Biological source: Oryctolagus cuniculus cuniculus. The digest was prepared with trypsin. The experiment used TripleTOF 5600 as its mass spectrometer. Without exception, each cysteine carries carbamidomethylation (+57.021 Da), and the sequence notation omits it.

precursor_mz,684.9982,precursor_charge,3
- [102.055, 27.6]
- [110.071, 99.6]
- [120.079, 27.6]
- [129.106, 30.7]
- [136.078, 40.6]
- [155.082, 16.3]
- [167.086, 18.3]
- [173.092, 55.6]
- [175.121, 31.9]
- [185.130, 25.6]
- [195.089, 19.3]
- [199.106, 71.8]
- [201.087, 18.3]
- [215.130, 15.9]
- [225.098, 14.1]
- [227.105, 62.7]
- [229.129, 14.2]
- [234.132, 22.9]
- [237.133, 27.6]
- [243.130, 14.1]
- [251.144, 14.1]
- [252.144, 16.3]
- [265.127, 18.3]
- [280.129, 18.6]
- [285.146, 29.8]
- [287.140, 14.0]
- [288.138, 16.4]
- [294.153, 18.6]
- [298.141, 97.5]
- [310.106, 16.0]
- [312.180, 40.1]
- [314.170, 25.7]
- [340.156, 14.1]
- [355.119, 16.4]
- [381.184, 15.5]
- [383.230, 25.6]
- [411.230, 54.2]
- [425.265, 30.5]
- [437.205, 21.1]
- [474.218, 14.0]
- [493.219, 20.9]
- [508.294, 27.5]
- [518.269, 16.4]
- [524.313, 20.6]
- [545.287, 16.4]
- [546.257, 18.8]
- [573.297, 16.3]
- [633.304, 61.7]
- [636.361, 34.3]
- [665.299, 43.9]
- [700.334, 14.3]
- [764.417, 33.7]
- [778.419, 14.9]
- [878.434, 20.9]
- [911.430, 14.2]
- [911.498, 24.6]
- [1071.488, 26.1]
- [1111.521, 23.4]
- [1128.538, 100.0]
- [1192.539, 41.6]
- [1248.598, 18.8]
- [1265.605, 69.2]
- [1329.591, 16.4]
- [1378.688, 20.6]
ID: EAPEALIHGCFQQM(+15.99)IHR (highly likely, 90%)
Precursor error: +2.8 ppm; Explained intensity: 50%; Bond coverage: 7 of 16; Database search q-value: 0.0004; Source protein: Serpin domain-containing protein (U3KMJ3); Protein positions: 108-124; Neutral mass: 2051.973 Da
Labelled peaks: 102.055 is a1, 110.071 is Imm-H, 120.079 is Imm-F, 173.092 is a2, 175.121 is y1, 201.087 is b2, 280.129 is b3-H2O, 298.141 is b3, 312.180 is y2, 314.170 is EAL internal, 355.119 is HGC internal, 425.265 is y3, 524.313 is PEALI internal, 633.304 is y10-CH4SO++, 636.361 is y5-CH4SO, 665.299 is y10++, 764.417 is y6-CH4SO, 878.434 is y14++, 1128.538 is y9-CH4SO, 1192.539 is y9, 1265.605 is y10-CH4SO, 1329.591 is y10, 1378.688 is y11-CH4SO